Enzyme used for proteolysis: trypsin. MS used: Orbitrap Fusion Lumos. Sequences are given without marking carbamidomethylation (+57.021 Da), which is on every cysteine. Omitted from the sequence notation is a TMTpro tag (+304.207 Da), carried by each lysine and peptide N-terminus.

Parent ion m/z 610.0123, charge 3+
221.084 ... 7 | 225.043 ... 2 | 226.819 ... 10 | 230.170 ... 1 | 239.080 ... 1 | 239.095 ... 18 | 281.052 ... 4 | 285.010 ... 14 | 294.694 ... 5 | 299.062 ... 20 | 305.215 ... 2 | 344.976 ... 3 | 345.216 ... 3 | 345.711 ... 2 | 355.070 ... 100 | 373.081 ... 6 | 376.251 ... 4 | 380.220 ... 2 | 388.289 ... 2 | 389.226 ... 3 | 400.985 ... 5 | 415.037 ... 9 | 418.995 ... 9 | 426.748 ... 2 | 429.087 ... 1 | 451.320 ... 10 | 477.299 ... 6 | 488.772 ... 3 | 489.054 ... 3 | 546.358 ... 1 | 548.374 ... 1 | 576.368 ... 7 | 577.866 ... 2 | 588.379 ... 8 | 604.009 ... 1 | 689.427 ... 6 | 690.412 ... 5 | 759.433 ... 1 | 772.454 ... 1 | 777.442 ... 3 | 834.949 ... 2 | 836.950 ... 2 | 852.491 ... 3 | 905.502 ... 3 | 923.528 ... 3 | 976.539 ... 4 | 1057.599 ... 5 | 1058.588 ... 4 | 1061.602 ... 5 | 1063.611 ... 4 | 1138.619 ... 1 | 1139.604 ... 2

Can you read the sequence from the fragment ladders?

The precursor, m/z 610.0123 with charge state 3+, has neutral mass 1827.015 Da.

y-ion ladder, read starting at the C-terminus, from H2O plus a proton (19.018):
y1 451.320: +432.302 = K(+304.21)
y2 588.379: +137.059 = H
y3 689.427: +101.048 = T
y4 852.491: +163.064 = Y
y5 923.528: +71.037 = A
y7 1138.619: +215.091 = a gap that fits N + T, or Q + S (order open)
Beyond the last y ion, up to the whole peptide (MH+): 689.40 = an unassigned stretch

b ladder, read from the N-terminal end, beginning with a proton (1.007):
b1 376.251: +375.244 = A with the terminal +304.21
b2 477.299: +101.048 = T
b3 576.368: +99.069 = V
b4 690.412: +114.044 = N
b5 777.442: +87.030 = S
b6 905.502: +128.060 = Q
b7 976.539: +71.037 = A
b8 1139.604: +163.065 = Y
Delta (MH+ - H2O - last b): 670.41 = an unassigned stretch

The peptide that matches is ATVNSQAYTHK, with a calculated mass of 1827.014 Da.

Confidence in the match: 99%
Fragment annotation: 294.694 [y2(2+)]; 305.215 [tag ion]; 345.216 [y3(2+)]; 376.251 [b1]; 426.748 [y4(2+)]; 451.320 [y1]; 477.299 [b2]; 548.374 [a3]; 576.368 [b3]; 588.379 [y2]; 604.009 [precursor-18(3+)]; 689.427 [y3]; 690.412 [b4]; 759.433 [b5-18]; 777.442 [b5]; 852.491 [y4]; 905.502 [b6]; 923.528 [y5]; 976.539 [b7]; 1138.619 [y7]; 1139.604 [b8]